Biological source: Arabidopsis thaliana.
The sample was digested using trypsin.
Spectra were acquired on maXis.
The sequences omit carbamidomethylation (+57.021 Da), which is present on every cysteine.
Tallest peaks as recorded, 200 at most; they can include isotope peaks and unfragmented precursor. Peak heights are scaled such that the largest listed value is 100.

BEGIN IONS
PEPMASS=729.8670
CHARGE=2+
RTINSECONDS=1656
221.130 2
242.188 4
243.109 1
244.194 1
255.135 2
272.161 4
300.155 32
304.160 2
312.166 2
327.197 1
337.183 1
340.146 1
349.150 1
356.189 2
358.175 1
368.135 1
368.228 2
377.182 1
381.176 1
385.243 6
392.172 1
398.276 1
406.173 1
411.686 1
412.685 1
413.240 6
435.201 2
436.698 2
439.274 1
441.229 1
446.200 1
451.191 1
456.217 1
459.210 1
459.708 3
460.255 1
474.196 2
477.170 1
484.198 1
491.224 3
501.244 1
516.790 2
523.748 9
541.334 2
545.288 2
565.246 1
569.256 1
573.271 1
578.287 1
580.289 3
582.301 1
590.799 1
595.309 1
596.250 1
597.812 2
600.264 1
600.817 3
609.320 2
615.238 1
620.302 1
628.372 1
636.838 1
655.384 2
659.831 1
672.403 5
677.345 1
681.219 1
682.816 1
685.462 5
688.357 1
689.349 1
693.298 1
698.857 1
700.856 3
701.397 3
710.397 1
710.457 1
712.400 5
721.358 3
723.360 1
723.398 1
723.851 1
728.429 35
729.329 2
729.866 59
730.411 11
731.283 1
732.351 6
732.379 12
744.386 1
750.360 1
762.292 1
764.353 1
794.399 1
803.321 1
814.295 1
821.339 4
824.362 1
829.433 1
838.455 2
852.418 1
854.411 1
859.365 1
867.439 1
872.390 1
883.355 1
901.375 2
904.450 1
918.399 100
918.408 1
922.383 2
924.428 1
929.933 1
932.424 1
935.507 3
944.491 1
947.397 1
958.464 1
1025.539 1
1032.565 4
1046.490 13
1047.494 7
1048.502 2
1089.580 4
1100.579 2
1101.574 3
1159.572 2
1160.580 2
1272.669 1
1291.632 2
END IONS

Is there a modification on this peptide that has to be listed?
No modifications to list.

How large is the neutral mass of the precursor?
The value is 1457.719 Da, the product of (m/z − 1.00728) and 2.

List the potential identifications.
GELLKPQEEMER
Probability correct: 0.99

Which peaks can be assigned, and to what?
242.188 [int LK], 272.161 [a3], 300.155 [b3], 304.160 [y2], 385.243 [a4], 413.240 [b4], 435.201 [y3], 451.191 [y7-NH3++], 459.708 [y7++], 523.748 [y8++], 541.334 [b5], 578.287 [b10++], 580.289 [y9++], 636.838 [y10++], 693.298 [y5], 721.358 [precursor-NH3++], 729.866 [precursor++], 803.321 [y6-H2O], 821.339 [y6], 901.375 [y7-NH3], 918.399 [y7], 1046.490 [y8], 1047.494 [y8 iso1], 1048.502 [y8 iso2], 1159.572 [y9], 1160.580 [y9 iso1], 1272.669 [y10]

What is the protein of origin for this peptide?
(thale cress) hypothetical protein (AT9943_LOCUS8433, A0A7G2EF98), residues 176 to 187; the same sequence is also encoded elsewhere (other genes: 4).

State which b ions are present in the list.
b3, b4, b5 and b10.

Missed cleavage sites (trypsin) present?
None.

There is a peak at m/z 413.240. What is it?
Assignment for m/z 413.240: b4, i.e. the first 4 residues (GELL), charge 1+.